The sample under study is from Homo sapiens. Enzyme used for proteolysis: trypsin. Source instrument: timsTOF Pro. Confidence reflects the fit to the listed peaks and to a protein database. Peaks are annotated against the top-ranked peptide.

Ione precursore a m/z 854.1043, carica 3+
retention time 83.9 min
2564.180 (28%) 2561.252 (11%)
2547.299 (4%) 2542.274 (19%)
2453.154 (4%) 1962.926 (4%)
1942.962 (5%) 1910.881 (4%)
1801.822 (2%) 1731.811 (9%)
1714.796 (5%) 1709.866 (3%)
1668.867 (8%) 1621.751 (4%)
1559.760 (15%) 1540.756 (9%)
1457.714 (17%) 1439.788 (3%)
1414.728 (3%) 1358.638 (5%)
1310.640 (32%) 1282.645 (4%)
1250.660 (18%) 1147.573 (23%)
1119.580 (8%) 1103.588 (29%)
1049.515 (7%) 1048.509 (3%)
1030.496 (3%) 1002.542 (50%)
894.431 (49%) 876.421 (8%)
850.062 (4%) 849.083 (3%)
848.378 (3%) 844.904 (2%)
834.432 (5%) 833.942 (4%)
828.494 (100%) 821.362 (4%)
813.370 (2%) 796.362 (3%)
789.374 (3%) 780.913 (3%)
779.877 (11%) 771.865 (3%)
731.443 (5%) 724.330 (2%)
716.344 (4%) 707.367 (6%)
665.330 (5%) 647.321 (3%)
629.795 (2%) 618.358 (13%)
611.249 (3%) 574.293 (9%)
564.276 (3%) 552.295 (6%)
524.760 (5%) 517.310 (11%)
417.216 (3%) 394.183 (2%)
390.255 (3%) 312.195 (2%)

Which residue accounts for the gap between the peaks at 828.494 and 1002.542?
Here the gap is 174.048, a match for cysteine (C) with propionamide with its residue mass of 174.046.

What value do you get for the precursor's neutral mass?
M = (m/z − 1.00728) × 3 = 2559.291 Da.

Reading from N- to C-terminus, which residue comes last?
R, arginine.

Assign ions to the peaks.
y8 = 828.494, y9 = 1002.542, b9 = 894.431, b13 = 1310.640, y10 = 1103.588, b12 = 1147.573, y11 = 1250.660, b14 = 1457.714, y6 = 618.358, y5 = 517.310, b15^2 = 779.877, b12^2 = 574.293, b15-H2O = 1540.756, b9-H2O = 876.421, a12 = 1119.580, y12^2 = 707.367, y10^2 = 552.295, y7 = 731.443, b16-H2O = 1714.796, int. PGVYFT = 665.330, b11^2 = 524.760, b18 = 1942.962, y15^2 = 833.942, a13 = 1282.645, b11 = 1048.509, int. PGVY = 417.216, b6 = 611.249, b11-H2O = 1030.496, b7 = 724.330, int. PLT = 312.195

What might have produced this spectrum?
EEGSAHLAVPGVYFTC[+71.0371]PLTGATLR
Match confidence: confident

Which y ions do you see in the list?
y5, y6, y7, y8, y9, y10, y11, y12 and y15.

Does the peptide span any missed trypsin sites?
None were missed.

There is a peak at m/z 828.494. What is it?
That's y8 at m/z 828.494, in other words the last 8 residues (PLTGATLR), charge 1+.